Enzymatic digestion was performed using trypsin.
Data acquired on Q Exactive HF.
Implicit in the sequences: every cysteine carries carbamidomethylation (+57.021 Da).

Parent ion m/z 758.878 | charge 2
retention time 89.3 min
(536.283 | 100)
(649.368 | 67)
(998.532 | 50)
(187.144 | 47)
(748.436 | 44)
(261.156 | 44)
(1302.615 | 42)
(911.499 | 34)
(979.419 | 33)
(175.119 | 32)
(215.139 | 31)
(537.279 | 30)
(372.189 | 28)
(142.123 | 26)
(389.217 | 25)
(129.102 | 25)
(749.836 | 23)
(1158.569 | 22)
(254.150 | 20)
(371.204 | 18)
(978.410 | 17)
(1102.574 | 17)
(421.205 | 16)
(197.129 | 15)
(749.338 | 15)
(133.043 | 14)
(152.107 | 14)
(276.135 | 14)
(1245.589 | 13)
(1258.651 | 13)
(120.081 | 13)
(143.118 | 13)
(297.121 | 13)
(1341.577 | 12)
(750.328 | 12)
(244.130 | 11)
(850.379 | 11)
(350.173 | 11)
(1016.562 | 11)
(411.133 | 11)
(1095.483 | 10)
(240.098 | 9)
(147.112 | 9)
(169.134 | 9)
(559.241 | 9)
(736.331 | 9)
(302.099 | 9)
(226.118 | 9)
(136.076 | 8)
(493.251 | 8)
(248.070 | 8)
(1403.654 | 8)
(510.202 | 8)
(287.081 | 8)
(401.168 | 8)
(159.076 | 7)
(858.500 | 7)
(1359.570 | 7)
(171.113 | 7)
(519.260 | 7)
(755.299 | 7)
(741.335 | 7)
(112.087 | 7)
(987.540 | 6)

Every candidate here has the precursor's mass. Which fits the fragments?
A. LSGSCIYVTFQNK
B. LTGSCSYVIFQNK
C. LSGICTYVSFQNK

Selected: B, LTGSCSYVIFQNK. The counts of b and y ions that match are 5 for A, 13 for B and 5 for C.

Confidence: 99%
Fragment ions: imm(F) = 120.08; y1-H2O+ = 129.10; imm(C(cam)) = 133.04; imm(Y) = 136.08; y1+ = 147.11; TG internal = 159.08; a2+ = 187.14; b2-H2O+ = 197.13; b2+ = 215.14; y2-NH3+ = 244.13; SC internal = 248.07; b3-H2O+ = 254.15; y2+ = 261.16; FQ internal = 276.14; SYV internal = 350.17; y3-H2O+ = 371.20; y3-NH3+ = 372.19; y3+ = 389.22; CSY internal = 411.13; CSYV internal = 510.20; y4-NH3+ = 519.26; y4+ = 536.28; y5+ = 649.37; y6+ = 748.44; b8-H2O+ = 850.38; y7+ = 911.50; y8+ = 998.53; y9+ = 1158.57; y10+ = 1245.59; y11+ = 1302.62; y12+ = 1403.65